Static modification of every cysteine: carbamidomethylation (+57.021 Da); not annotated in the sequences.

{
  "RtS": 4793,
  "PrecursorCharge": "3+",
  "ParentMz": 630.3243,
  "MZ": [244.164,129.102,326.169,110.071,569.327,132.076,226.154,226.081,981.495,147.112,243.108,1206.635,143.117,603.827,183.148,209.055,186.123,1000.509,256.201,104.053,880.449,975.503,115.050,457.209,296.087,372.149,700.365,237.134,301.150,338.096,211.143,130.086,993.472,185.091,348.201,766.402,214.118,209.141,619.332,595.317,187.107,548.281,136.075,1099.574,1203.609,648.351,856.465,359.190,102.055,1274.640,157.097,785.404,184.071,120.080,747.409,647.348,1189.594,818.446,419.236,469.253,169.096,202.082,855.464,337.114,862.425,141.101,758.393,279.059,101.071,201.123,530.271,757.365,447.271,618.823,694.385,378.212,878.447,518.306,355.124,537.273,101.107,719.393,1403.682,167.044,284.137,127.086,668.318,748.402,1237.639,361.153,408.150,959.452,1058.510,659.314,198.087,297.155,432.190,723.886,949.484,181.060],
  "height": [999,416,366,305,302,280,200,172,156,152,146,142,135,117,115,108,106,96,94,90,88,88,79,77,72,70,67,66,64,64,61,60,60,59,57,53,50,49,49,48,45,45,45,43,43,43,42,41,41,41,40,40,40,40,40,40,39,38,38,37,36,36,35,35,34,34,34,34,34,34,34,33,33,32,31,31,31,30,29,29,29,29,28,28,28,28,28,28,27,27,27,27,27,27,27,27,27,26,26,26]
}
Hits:
  NQEAPIHVSNVMPLDPK | 99%
Mods: none
Molecular formula: C82H133N23O26S
Error: -0.1 ppm
Backbone bonds with an ion: 11 of 16
Protein's organism: Bacillus subtilis
Neutral mass: 1887.951 Da
Peptide ends: one end was not made by the enzyme
Residues whose order the peaks leave open: N1-Q2, P5-I6, S9-V11, P13-L14
Annotation: 101.071 -> Imm-Q | 101.107 -> Imm-K | 102.055 -> Imm-E | 104.053 -> Imm-M | 110.071 -> Imm-H | 129.102 -> y1-H2O | 130.086 -> y1-NH3 | 147.112 -> y1 | 226.081 -> b2-NH3 | 226.154 -> y2-H2O | 243.108 -> b2 | 244.164 -> y2 | 301.150 -> VSN internal | 326.169 -> PLD internal | 348.201 -> PIH internal | 355.124 -> b3-NH3 | 359.190 -> y3 | 372.149 -> b3 | 419.236 -> APIH internal | 432.190 -> SNVM internal | 447.271 -> PIHV internal | 457.209 -> MPLD internal | 569.327 -> y5 | 618.823 -> y11^2 | 700.365 -> y6 | 723.886 -> y13^2 | 757.365 -> b14-NH3^2 | 959.452 -> b9-NH3 | 1000.509 -> y9 | 1099.574 -> y10 | 1189.594 -> b11

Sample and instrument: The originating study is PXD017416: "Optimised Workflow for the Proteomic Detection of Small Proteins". Biological source: Bacillus subtilis subsp. subtilis str. 168. Conditions of this sample: strain: 168 trp+; material: cells (intracellular proteins); extract: Lys-C digest; method: Q Exactive, HCD. Dissociation method: HCD.